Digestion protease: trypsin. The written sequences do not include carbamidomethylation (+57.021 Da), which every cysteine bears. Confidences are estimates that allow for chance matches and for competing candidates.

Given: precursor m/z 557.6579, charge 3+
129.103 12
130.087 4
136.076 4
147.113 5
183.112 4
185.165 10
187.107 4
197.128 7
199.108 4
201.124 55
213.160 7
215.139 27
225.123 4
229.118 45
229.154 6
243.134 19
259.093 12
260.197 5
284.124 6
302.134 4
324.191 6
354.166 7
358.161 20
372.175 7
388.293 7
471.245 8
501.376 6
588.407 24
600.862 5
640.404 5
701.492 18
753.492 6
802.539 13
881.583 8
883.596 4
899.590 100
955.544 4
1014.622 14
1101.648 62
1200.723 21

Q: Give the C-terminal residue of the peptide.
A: The residue is lysine (K).

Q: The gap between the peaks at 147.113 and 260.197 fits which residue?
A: Observed 113.084, residue mass 113.084, matched to leucine or isoleucine (L/I).

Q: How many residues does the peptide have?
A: The peptide has 15 residues.

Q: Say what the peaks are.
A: 147.113 y1 +K; 260.197 y2 +L; 388.293 y3 +K; 501.376 y4 +L; 588.407 y5 +S; 701.492 y6 +L; 802.539 y7 +T; 899.590 y8 +P; 1014.622 y9 +D; 1101.648 y10 +S; 1200.723 y11 +V; 600.862 y11^2; 229.118 b2 +VE; 358.161 b3 +E; 471.245 b4 +I; 129.103 y1-H2O; 130.087 y1-NH3; 881.583 y8-H2O; 201.124 a2; 185.165 int IV-CO; 187.107 int VS; 197.128 int TL-H2O; 199.108 int PT; 213.160 int IV; 215.139 int TL; 225.123 int EI-H2O; 243.134 int EI; 259.093 int EE; 284.124 int VSD-H2O; 302.134 int VSD; 354.166 int EEI-H2O; 372.175 int EEI; 640.404 int PTLSLK

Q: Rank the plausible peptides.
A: VEEIVSDPTLSLKLK (confident, 99%)

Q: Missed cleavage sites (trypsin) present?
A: Yes, 1: after K13.

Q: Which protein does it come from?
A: non-chaperonin molecular chaperone ATPase (SMACR_04972, A0A8S8ZGD3), residues 639 to 653.